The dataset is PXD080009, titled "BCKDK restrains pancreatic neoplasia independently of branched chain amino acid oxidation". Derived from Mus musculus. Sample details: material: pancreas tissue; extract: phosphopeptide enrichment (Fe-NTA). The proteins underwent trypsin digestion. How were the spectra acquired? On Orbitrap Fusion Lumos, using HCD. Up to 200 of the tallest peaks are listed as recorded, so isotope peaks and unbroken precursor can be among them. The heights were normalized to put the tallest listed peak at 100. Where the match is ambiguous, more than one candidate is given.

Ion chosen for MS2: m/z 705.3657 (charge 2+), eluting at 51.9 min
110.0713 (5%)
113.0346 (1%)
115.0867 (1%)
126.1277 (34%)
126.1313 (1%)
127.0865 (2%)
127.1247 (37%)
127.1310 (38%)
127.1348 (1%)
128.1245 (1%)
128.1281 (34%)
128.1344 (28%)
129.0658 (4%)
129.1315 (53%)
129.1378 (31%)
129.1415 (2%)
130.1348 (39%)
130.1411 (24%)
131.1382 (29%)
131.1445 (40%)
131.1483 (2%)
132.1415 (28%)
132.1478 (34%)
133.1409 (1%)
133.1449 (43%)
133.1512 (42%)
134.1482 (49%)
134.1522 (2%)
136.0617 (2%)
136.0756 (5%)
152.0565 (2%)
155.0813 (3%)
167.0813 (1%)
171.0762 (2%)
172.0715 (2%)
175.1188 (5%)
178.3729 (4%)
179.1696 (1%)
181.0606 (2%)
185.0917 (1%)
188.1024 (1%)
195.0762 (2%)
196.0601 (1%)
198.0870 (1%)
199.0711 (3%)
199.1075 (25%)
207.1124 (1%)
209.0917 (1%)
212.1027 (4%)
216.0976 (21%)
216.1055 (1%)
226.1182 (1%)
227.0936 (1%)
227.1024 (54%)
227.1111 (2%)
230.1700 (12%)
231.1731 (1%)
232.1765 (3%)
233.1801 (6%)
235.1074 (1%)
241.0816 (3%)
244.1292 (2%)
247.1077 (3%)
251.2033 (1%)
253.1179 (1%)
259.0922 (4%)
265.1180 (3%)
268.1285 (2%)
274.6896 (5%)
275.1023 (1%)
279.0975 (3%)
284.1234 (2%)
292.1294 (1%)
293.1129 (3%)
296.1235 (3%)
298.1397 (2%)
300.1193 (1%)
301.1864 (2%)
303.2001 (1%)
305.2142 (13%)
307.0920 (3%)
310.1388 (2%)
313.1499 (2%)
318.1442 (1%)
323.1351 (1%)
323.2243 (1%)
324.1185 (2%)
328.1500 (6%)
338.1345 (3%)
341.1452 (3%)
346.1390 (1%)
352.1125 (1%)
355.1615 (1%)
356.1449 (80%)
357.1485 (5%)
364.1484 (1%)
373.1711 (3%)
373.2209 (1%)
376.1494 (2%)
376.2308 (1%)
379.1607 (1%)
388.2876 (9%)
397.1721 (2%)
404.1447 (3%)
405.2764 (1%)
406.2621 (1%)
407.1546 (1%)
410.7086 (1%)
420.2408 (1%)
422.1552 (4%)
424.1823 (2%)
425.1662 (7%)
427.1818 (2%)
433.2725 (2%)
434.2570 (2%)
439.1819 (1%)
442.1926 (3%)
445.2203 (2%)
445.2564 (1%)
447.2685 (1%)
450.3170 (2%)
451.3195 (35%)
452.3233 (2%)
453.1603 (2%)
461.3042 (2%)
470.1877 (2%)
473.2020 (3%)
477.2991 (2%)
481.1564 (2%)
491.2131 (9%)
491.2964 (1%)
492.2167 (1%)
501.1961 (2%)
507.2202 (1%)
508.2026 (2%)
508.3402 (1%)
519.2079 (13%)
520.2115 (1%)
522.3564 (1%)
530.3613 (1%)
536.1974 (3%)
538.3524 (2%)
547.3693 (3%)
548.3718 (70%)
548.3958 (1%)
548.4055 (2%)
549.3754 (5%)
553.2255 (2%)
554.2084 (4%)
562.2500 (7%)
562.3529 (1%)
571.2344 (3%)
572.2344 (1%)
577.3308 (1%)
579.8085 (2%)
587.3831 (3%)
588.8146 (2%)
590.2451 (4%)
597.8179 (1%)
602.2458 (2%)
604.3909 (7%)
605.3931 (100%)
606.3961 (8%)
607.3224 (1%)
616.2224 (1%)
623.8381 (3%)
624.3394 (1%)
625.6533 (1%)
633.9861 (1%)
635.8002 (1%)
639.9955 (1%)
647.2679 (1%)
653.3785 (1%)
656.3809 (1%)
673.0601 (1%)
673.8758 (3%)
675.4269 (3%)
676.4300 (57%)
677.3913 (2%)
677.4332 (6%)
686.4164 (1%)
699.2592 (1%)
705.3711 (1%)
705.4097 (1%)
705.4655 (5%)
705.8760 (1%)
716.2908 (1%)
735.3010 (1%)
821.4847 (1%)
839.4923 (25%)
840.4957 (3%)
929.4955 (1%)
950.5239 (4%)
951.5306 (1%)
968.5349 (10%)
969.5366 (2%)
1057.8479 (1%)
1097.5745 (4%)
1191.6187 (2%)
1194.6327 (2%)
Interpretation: TNPEEYAGPK(+304.21) [0.99]
Backbone bonds with an ion: 8 of 9
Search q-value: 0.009
Measured neutral mass: 1408.717 Da
What each peak is: 126.1277 tag reporter; 126.1313 tag reporter; 127.0865 GP-CO internal; 127.1247 tag reporter; 127.1310 tag reporter; 127.1348 tag reporter; 128.1245 tag reporter; 128.1281 tag reporter; 128.1344 tag reporter; 129.0658 AG internal; 129.1315 tag reporter; 129.1378 tag reporter; 129.1415 tag reporter; 130.1348 tag reporter; 130.1411 tag reporter; 131.1382 tag reporter; 131.1445 tag reporter; 131.1483 tag reporter; 132.1415 tag reporter; 132.1478 tag reporter; 133.1409 tag reporter; 133.1449 tag reporter; 133.1512 tag reporter; 134.1482 tag reporter; 134.1522 tag reporter; 136.0756 imm. Y; 155.0813 GP internal; 188.1024 a2; 198.0870 b2-H2O; 199.0711 b2-NH3; 199.1075 PE-CO internal; 207.1124 YA-CO internal; 209.0917 PE-H2O internal; 212.1027 NP internal; 216.0976 b2; 226.1182 AGP internal; 227.1024 PE internal; 235.1074 YA internal; 241.0816 EE-H2O internal; 259.0922 EE internal; 265.1180 EY-CO internal; 275.1023 EY-H2O internal; 292.1294 YAG internal; 293.1129 EY internal; 296.1235 b3-NH3; 305.2142 cleaved tag; 313.1499 b3; 323.1351 NPE-H2O internal; 338.1345 PEE-H2O internal; 341.1452 NPE internal; 346.1390 EYA-H2O internal; 356.1449 PEE internal; 357.1485 PEE internal iso1; 364.1484 EYA internal; 404.1447 EEY-H2O internal; 422.1552 EEY internal; 424.1823 b4-H2O; 425.1662 b4-NH3; 442.1926 b4; 451.3195 y1; 452.3233 y1 iso1; 470.1877 NPEE internal; 519.2079 PEEY internal; 520.2115 PEEY internal iso1; 530.3613 y2-H2O; 548.3718 y2; 549.3754 y2 iso1; 553.2255 b5-H2O; 554.2084 b5-NH3; 571.2344 b5; 572.2344 b5 iso1; 587.3831 y3-H2O; 588.8146 y8-H2O++; 590.2451 PEEYA internal; 597.8179 y8++; 605.3931 y3; 606.3961 y3 iso1; 647.2679 PEEYAG internal; 676.4300 y4; 677.4332 y4 iso1; 716.2908 b6-H2O; 839.4923 y5; 840.4957 y5 iso1; 950.5239 y6-H2O; 951.5306 y6-H2O iso1; 968.5349 y6; 969.5366 y6 iso1; 1097.5745 y7; 1194.6327 y8